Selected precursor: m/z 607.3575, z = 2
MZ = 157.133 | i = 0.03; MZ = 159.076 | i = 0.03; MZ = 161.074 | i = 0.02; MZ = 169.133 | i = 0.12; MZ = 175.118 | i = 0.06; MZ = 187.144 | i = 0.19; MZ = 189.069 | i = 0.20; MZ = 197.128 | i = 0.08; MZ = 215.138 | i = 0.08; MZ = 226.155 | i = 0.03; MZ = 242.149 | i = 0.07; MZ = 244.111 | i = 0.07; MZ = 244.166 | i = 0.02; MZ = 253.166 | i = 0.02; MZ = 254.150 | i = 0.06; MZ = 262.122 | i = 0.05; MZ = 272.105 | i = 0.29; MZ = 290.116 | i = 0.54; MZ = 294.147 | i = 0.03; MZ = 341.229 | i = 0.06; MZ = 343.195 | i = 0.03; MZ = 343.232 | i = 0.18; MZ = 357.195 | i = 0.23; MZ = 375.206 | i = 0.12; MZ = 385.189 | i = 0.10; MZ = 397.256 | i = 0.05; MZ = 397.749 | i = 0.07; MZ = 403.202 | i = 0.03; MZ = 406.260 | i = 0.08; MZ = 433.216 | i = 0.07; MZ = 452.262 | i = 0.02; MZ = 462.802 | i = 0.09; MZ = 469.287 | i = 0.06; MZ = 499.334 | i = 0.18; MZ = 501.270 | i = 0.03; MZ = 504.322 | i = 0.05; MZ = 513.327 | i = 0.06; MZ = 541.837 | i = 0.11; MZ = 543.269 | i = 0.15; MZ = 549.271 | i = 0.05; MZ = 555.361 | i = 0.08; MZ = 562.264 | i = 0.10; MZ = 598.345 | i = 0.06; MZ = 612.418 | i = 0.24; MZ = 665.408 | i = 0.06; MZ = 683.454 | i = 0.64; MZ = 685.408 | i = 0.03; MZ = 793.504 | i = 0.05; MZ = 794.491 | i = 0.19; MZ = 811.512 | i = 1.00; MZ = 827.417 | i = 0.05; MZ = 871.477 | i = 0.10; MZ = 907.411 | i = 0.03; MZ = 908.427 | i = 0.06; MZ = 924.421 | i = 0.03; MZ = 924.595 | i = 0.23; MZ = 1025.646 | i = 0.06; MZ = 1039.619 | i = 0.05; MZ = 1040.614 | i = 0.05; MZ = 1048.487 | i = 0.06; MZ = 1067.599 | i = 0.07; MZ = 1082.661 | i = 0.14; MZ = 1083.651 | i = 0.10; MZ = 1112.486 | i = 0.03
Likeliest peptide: MGTIQALRPVK
Confidence in the match: 99%
Modified residues: none | Theoretical neutral mass: 1212.7013 Da | Bond coverage: 9 of 10 | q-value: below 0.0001 | Protein match: Glycine zipper 2TM domain-containing protein (PA1053, Q9I4S1) | Position in protein: 43-53 | Organism: Pseudomonas aeruginosa | Residues the ladder does not order: P9-V10
Marked peaks: {"811.51": "y7", "683.45": "y6", "290.12": "b3", "272.11": "b3-H2O", "612.42": "y5", "924.60": "y8", "189.07": "b2", "187.14": "internal-TI-CO", "794.49": "y7-NH3", "343.23": "y3", "499.33": "y4", "1082.66": "y10", "169.13": "internal-PV-CO", "375.21": "a4", "541.84": "y10²⁺", "385.19": "b4-H2O", "871.48": "b8", "462.80": "y8²⁺", "406.26": "y7²⁺", "197.13": "internal-PV", "215.14": "internal-TI", "397.75": "y7-NH3²⁺", "1067.60": "b10", "242.15": "internal-IQ", "469.29": "internal-QALR", "341.23": "internal-ALR", "1025.65": "y9", "598.35": "p-H2O²⁺", "513.33": "y9²⁺", "504.32": "y9-H2O²⁺", "262.12": "a3", "403.20": "b4", "343.20": "internal-TIQ", "159.08": "internal-GT", "161.07": "a2"}

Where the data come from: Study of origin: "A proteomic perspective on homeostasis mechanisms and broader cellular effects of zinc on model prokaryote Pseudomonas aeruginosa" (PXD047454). Sample from Pseudomonas aeruginosa PAO1. Sample details: material: cells; medium: M9 minimal medium; time: 16 h (mid-log phase). Digest: trypsin. Instrument of acquisition: Q Exactive.